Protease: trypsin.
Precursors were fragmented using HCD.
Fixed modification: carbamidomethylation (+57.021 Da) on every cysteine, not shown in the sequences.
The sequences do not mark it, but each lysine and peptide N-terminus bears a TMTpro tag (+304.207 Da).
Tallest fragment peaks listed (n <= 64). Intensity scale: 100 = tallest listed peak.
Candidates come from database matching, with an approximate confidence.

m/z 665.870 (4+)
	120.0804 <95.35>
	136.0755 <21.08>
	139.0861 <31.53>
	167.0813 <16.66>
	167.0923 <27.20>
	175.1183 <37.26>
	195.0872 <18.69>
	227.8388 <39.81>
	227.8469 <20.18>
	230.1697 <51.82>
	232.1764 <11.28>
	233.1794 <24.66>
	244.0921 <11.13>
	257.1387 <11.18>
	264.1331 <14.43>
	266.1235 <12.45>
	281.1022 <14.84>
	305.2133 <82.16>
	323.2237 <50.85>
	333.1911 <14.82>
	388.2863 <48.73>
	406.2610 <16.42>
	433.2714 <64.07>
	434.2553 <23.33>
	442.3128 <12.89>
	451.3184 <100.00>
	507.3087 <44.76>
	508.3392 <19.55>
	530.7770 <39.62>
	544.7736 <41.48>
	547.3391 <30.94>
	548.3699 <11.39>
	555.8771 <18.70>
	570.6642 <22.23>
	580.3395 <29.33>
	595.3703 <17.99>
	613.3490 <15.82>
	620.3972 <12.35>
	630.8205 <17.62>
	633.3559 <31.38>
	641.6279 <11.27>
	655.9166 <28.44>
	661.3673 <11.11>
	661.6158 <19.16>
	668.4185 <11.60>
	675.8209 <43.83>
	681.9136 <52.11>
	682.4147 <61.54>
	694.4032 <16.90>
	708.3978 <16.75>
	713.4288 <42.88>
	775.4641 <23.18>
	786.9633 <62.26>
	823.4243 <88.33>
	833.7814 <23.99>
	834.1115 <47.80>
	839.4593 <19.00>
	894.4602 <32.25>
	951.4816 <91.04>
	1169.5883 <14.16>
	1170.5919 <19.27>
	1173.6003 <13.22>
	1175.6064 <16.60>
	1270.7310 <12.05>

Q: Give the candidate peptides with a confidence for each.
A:
- QFQDAGHFDAENIKK, confident, 99%

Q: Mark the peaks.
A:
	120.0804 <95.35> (F immonium)
	136.0755 <21.08> (none)
	139.0861 <31.53> (none)
	167.0813 <16.66> (none)
	167.0923 <27.20> (GH-CO internal)
	175.1183 <37.26> (none)
	195.0872 <18.69> (GH internal)
	227.8388 <39.81> (none)
	227.8469 <20.18> (none)
	230.1697 <51.82> (none)
	232.1764 <11.28> (none)
	233.1794 <24.66> (none)
	244.0921 <11.13> (QD internal)
	257.1387 <11.18> (none)
	264.1331 <14.43> (none)
	266.1235 <12.45> (AGH internal)
	281.1022 <14.84> (none)
	305.2133 <82.16> (whole tag)
	323.2237 <50.85> (none)
	333.1911 <14.82> (none)
	388.2863 <48.73> (none)
	406.2610 <16.42> (none)
	433.2714 <64.07> (b(1))
	434.2553 <23.33> (none)
	442.3128 <12.89> (y(2)++)
	451.3184 <100.00> (y(1))
	507.3087 <44.76> (none)
	508.3392 <19.55> (none)
	530.7770 <39.62> (none)
	544.7736 <41.48> (b(7)++)
	547.3391 <30.94> (none)
	548.3699 <11.39> (none)
	555.8771 <18.70> (y(4)++)
	570.6642 <22.23> (y(9)+++)
	580.3395 <29.33> (b(2))
	595.3703 <17.99> (none)
	613.3490 <15.82> (y(11)+++)
	620.3972 <12.35> (y(5)++)
	630.8205 <17.62> (none)
	633.3559 <31.38> (none)
	641.6279 <11.27> (none)
	655.9166 <28.44> (y(6)++)
	661.3673 <11.11> (prec-H2O++++)
	661.6158 <19.16> (prec-NH3++++)
	668.4185 <11.60> (none)
	675.8209 <43.83> (b(9)++)
	681.9136 <52.11> (none)
	682.4147 <61.54> (none)
	694.4032 <16.90> (none)
	708.3978 <16.75> (b(3))
	713.4288 <42.88> (y(7)++)
	775.4641 <23.18> (none)
	786.9633 <62.26> (y(8)++)
	823.4243 <88.33> (b(4))
	833.7814 <23.99> (none)
	834.1115 <47.80> (none)
	839.4593 <19.00> (none)
	894.4602 <32.25> (b(5))
	951.4816 <91.04> (b(6))
	1169.5883 <14.16> (none)
	1170.5919 <19.27> (none)
	1173.6003 <13.22> (none)
	1175.6064 <16.60> (none)
	1270.7310 <12.05> (none)

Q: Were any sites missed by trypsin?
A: No cut occurred after K14, so the count is 1.

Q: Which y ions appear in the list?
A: y1, y2, y4, y5, y6, y7, y8, y9 and y11.

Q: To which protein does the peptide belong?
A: Spectrin alpha chain, non-erythrocytic 1 (SPTAN1, Q13813), residues 743 to 757.